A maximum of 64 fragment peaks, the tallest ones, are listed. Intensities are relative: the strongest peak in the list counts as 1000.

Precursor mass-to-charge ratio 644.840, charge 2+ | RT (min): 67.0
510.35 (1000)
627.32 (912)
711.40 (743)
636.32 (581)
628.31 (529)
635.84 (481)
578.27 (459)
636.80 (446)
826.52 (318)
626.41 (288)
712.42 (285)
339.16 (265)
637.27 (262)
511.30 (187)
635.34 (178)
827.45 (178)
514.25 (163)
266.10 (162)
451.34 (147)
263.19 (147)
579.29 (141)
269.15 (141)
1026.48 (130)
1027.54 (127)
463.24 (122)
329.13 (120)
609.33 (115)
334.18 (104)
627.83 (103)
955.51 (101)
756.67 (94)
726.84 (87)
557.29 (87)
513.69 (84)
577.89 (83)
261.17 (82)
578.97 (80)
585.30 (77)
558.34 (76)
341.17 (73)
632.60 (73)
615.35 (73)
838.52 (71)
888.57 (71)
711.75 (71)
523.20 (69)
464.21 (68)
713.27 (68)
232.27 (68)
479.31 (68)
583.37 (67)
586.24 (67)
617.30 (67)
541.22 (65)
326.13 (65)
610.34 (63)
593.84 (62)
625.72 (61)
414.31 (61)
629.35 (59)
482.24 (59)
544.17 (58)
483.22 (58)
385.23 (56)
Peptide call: VYAEDPYK[iTRAQ8plex] (very high)
Modified residues: an iTRAQ 8-plex tag on K8
Monoisotopic mass: 1287.6654 Da
Share of listed intensity explained: 29%
Bonds covered: 5 of 7
Taxon: Homo sapiens
Observed mass: 1287.665 Da
Residues the ladder does not order: V1-Y2, P6-Y7
Labelled peaks: {"y(3)": 711.40, "parent-H2O^2+": 636.32, "b(5)": 578.27, "y(4)": 826.52, "y(4) isotope": 827.45, "y(6)^2+": 514.25, "y(1)": 451.34, "b(2)": 263.19, "y(6)": 1026.48, "b(4)": 463.24, "b(3)": 334.18, "y(5)": 955.51, "b(7)": 838.52}

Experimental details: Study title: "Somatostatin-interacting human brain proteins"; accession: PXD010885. The specimen is from Homo sapiens. Affinity capture interactome study identifying human brain proteins that bind somatostatin. Biotinylated SST28, SST14 and a truncated control peptide (SST14Δ7–10) were used as baits on streptavidin beads with frontal lobe extracts from three non-dementia brains; eluates were iTRAQ 8-plex labelled and pooled for relative quantitation. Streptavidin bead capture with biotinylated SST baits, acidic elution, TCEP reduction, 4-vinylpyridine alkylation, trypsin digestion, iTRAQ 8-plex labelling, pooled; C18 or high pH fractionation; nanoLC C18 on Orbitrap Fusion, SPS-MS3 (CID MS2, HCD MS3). Sample conditions: material: brain frontal lobe extract; clinical group: non-dementia postmortem; extract: streptavidin affinity capture eluate with biotinylated somatostatin peptide baits; mixed baits: SST28, SST14, SST14Δ7–10 control. The digestion used trypsin. MS/MS on Orbitrap Fusion ETD, fragmentation by CID. Fragment tolerance: 0.5 m/z.